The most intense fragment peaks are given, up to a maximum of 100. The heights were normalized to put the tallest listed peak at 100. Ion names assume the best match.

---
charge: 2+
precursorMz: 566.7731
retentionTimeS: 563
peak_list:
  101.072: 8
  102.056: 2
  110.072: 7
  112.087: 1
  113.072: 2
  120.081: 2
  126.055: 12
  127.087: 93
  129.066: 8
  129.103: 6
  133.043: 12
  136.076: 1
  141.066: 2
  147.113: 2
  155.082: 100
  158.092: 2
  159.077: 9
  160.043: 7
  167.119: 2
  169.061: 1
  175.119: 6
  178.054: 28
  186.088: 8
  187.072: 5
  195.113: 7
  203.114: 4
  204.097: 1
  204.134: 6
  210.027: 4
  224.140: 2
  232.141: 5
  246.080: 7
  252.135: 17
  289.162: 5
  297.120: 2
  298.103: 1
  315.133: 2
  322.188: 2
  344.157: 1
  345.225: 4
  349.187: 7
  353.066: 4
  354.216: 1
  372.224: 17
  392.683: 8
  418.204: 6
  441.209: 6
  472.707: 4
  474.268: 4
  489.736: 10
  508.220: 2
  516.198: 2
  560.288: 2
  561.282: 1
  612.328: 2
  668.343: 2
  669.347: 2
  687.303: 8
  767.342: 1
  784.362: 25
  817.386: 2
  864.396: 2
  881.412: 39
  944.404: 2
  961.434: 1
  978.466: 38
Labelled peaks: y1 +R = 175.119, y2 +N = 289.162, y3 +E = 418.204, y6 +PGD = 687.303, y6^2+ = 344.157, y7 +P = 784.362, y7^2+ = 392.683, y8 +P = 881.412, y8^2+ = 441.209, y9 +P = 978.466, y9^2+ = 489.736, b2 +GP = 155.082, b3 +P = 252.135, b4 +P = 349.187, y1-NH3 = 158.092, y9-NH3 = 961.434, a2 = 127.087, a3 = 224.140, int(PP-CO) = 167.119, int(PP) = 195.113, immonium E = 102.056, immonium R-NH3 = 112.087
Rank 1: GPPPPPGDENR
Confidence: very strong, 99%
Modified residues: none; Chemical formula: C48H73N15O17; Calculated monoisotopic mass: 1131.5309 Da; Precursor error: +0.7 ppm; Share of listed intensity explained: 65%; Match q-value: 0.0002; Protein match: Splicing factor 3B subunit 2 (SF3B2, Q13435); Observed mass: 1131.532 Da

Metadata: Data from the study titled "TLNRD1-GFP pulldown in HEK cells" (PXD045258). The sample derives from Homo sapiens. Digestion: trypsin. The spectra come from Orbitrap Fusion Lumos, and fragmentation was by HCD.